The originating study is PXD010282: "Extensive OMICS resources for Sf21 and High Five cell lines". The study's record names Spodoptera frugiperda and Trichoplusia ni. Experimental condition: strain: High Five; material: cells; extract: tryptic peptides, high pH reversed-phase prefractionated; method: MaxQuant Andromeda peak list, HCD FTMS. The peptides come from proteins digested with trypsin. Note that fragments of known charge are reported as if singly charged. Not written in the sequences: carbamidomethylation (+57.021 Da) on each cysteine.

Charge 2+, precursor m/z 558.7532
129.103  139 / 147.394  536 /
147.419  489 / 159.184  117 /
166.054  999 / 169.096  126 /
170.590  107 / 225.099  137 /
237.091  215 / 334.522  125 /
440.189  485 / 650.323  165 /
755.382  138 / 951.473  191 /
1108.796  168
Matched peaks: 166.054 = y1; 225.099 = b2; 237.091 = y2; 440.189 = b4; 650.323 = b6
Top hit: SHSQPLETAM[Oxidation] (0.99)
Modified residues: oxidation on M10; Formula: C45H73N13O18S; Calculated mass: 1115.4917 Da; Intensity explained: 48%; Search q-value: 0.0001; Order taken from the database: S1-H2, S3-Q4, P5-L6, E7-T8